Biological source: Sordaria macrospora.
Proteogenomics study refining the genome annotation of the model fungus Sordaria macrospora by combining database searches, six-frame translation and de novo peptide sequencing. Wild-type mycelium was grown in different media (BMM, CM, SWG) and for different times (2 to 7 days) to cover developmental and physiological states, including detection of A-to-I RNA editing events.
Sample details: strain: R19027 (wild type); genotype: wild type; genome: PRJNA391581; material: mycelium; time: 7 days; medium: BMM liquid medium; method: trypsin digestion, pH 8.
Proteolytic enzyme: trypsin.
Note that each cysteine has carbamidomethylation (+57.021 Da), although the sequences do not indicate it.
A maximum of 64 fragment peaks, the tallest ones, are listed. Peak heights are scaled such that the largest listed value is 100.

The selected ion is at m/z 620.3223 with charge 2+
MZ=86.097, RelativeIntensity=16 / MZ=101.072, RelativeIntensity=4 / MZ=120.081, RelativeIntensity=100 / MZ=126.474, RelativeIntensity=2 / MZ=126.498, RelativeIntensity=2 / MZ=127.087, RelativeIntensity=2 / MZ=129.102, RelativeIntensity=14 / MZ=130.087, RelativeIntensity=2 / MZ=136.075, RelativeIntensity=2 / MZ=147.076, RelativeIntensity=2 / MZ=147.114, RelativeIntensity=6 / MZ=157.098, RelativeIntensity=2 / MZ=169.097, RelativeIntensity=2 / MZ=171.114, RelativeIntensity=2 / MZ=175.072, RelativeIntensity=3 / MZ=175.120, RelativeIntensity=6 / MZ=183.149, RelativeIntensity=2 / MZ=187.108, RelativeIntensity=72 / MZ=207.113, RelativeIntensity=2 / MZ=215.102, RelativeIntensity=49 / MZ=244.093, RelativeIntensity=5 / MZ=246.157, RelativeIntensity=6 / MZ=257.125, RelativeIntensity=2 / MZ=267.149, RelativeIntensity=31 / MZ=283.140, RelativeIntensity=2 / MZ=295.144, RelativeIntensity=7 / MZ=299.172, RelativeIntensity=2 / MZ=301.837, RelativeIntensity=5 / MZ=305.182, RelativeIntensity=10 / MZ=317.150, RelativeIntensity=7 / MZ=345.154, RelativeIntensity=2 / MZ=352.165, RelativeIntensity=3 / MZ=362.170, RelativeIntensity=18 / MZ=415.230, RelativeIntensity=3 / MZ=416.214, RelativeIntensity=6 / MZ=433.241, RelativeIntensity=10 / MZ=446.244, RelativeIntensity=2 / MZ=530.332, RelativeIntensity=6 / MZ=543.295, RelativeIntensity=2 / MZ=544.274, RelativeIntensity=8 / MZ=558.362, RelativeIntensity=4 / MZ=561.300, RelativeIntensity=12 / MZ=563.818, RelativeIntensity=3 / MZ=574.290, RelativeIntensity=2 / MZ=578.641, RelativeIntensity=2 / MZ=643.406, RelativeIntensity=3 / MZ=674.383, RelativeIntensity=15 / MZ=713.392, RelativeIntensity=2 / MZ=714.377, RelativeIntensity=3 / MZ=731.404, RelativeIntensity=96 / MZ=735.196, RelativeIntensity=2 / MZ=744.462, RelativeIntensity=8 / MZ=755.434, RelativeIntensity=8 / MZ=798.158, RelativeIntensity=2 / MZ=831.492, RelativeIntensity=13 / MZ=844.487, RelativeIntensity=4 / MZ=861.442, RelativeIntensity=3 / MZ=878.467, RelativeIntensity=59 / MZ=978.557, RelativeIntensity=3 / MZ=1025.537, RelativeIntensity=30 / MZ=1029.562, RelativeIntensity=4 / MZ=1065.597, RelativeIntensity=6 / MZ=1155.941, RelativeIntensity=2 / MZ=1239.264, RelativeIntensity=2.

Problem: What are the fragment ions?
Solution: y1 at 147.114, y3 at 305.182, y4 at 433.241, y5 at 561.300, y6 at 674.383, y7 at 731.404, y8 at 878.467, y9 at 1025.537, b2 at 215.102, b3 at 362.170, y1-H2O at 129.102, y1-NH3 at 130.087, y4-H2O at 415.230, y4-NH3 at 416.214, y5-NH3 at 544.274, y7-H2O at 713.392, y7-NH3 at 714.377, y8-NH3 at 861.442, a2 at 187.108, int. GL at 171.114, int. QQ at 257.125, int. FF-CO at 267.149, int. FF at 295.144, int. GLQ at 299.172, int. FFG at 352.165, immonium L/I at 86.097, immonium Q at 101.072, immonium F at 120.081

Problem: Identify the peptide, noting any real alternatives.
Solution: DVFFGLQQGTK
Conf.: confident
Further peaks fit a co-eluting peptide: SSSFSTLLLER [z=2] - b2 at 175.072, y1 at 175.120, y4 at 530.332, y6 at 744.462, y7 at 831.492, y8 at 978.557, y9 at 1065.597